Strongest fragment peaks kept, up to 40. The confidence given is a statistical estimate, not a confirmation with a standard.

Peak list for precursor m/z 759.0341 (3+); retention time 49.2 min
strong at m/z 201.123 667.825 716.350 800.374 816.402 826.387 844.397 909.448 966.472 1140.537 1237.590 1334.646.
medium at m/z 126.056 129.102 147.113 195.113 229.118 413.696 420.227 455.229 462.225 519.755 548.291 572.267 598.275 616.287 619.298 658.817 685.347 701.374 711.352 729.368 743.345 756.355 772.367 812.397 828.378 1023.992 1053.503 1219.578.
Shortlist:
1) DIPRC[Carbamidomethyl]TTPPPSSGPTYQC[Carbamidomethyl]LK (prob. 0.99)
Modifications: carbamidomethylation on C5 and carbamidomethylation on C18; Elemental formula: C97H155N27O32S2; Calculated mass: 2274.0773 Da; Precursor mass error: +1.4 ppm; Protein's organism: Homo sapiens; Precursor neutral mass: 2274.080 Da; Order not shown by the fragments: D1-I2, P3-T6, C18-L19
Ions assigned: 129.102 = y1-H2O, 147.113 = y1, 195.113 = internal PP, 201.123 = a2, 229.118 = b2, 413.696 = b7-H2O++, 420.227 = y3, 455.229 = y7++, 462.225 = b8-H2O++, 519.755 = b9++, 548.291 = y4, 616.287 = internal PRC[Carbamidomethyl]TT, 619.298 = y11++, 658.817 = y12-H2O++, 667.825 = y12++, 711.352 = y5, 716.350 = y13++, 743.345 = b6, 812.397 = y6, 816.402 = a7, 826.387 = b7-H2O, 844.397 = b7, 909.448 = y7, 966.472 = y8, 1023.992 = y18++, 1053.503 = y9, 1140.537 = y10, 1219.578 = y11-H2O, 1237.590 = y11, 1334.646 = y12

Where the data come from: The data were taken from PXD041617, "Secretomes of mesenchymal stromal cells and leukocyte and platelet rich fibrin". Sampled organism(s): Homo sapiens. Recorded for this sample: material: L-PRF conditioned medium; extract: conditioned medium, 3 kDa ultrafiltration. Protease: trypsin. Fragment spectra were generated by HCD and measured on LTQ Orbitrap Elite.